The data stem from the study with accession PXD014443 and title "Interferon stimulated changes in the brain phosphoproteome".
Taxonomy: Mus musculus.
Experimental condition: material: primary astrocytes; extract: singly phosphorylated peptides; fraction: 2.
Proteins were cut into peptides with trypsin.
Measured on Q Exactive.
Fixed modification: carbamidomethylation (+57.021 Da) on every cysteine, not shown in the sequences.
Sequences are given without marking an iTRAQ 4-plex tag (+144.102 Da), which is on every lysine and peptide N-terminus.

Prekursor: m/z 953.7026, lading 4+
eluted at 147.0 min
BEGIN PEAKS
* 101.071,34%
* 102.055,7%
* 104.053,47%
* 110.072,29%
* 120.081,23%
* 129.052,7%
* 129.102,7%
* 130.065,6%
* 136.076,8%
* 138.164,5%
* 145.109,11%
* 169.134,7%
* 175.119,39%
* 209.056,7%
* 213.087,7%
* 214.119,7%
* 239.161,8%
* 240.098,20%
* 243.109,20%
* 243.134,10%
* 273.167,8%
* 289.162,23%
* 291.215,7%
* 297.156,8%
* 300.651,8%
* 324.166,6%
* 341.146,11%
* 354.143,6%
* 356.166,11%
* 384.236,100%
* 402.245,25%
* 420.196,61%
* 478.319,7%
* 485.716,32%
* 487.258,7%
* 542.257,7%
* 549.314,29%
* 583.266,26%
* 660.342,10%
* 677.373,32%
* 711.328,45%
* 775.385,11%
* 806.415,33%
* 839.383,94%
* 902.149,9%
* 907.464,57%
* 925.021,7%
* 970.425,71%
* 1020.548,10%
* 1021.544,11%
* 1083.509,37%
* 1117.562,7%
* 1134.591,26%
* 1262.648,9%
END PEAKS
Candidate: QM[+15.9949]YQQMLLEGGVNQEDGPDQQQNLTEQFLNR (near certain)
Chemical formula: C157[13C]3H251N46[15N]O57S2
Calculated monoisotopic mass: 3810.7699 Da
Mass error: +3.0 ppm
Intensity explained: 77%
Backbone bonds with an ion: 16 of 30
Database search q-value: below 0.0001
Protein match: WD repeat-containing protein 47 (Wdr47, Q8CGF6)
Protein positions: 449-479
Organism: Mus musculus
Matched peaks:
- 101.071: immonium Q
- 102.055: immonium E
- 104.053: immonium M
- 120.081: immonium F
- 136.076: immonium Y
- 145.109: cleaved tag
- 175.119: y1+
- 213.087: internal PD
- 214.119: internal VN
- 243.109: internal NQ
- 243.134: internal LE
- 273.167: b1+
- 289.162: y2+
- 341.146: internal PDQ
- 384.236: y3-H2O+
- 402.245: y3+
- 487.258: internal MLLE
- 549.314: y4+
- 583.266: b3+
- 660.342: y5-NH3+
- 677.373: y5+
- 711.328: b4+
- 775.385: b5-CH4SO+
- 806.415: y6+
- 839.383: b5+
- 907.464: y7+
- 970.425: b6+
- 1020.548: y8+
- 1021.544: y8+ M+1
- 1083.509: b7+
- 1117.562: y9-NH3+
- 1134.591: y9+
- 1262.648: y10+